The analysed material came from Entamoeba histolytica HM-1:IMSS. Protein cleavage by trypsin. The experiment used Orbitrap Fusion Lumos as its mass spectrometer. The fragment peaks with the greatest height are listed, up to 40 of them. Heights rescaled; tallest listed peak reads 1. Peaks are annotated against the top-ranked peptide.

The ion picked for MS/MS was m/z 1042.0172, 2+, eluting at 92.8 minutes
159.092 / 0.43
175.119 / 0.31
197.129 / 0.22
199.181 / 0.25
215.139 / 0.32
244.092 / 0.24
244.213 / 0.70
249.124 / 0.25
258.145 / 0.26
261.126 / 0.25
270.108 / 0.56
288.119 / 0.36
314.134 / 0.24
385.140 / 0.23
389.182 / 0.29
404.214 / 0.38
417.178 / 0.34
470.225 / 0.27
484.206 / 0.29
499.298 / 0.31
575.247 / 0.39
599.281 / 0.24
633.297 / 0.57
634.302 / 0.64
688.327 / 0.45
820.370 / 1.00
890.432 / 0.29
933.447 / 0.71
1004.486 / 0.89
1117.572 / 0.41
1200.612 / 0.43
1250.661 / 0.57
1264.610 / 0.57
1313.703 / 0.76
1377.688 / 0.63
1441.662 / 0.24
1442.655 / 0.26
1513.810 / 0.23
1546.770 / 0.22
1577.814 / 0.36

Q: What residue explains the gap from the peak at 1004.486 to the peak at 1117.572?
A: Taking the difference yields 113.086, in agreement with leucine or isoleucine (L/I), residue mass 113.084.

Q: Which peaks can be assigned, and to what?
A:
* 404.21 = y4
* 634.30 = y6
* 820.37 = y8
* 933.45 = y9
* 1004.49 = y10
* 1117.57 = y11
* 1264.61 = y12
* 1377.69 = y13
* 1577.81 = y15
* 288.12 = b3
* 258.15 = y2-18
* 1200.61 = y12-64
* 1513.81 = y15-64
* 270.11 = b3-18
* 417.18 = b4-18
* 575.25 = b6-18
* 688.33 = b7-18
* 249.12 = int TF
* 261.13 = int IM(+15.99)

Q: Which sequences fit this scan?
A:
  DATFASIIM(+15.99)LALGETEGAEK, probability 0.99